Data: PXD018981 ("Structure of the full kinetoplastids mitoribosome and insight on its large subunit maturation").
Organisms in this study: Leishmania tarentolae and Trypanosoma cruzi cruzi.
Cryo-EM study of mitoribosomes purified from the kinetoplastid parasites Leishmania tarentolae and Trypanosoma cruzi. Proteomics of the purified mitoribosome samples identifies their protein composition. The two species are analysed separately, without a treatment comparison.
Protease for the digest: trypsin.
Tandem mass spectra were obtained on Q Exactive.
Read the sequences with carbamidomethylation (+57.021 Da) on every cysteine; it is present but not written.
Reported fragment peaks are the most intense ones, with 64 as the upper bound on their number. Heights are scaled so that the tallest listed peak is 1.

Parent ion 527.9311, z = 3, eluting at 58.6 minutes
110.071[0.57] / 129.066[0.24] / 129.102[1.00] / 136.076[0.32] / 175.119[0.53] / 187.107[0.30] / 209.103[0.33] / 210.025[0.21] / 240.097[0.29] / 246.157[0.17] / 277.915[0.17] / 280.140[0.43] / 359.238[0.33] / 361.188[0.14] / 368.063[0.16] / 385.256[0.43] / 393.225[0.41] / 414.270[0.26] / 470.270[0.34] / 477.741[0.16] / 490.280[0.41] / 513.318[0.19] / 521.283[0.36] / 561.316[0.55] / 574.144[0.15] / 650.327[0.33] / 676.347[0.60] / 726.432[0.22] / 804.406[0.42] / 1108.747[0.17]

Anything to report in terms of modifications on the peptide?
No, none.

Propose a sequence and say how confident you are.
AHALQEQQDAMIAR
Match confidence: almost certain, 99%

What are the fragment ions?
175.119 (y1), 246.157 (y2), 359.238 (y3), 490.280 (y4), 561.316 (y5), 676.347 (y6), 804.406 (y7), 209.103 (b2), 280.140 (b3), 393.225 (b4), 521.283 (b5), 650.327 (b6), 110.071 (immonium H)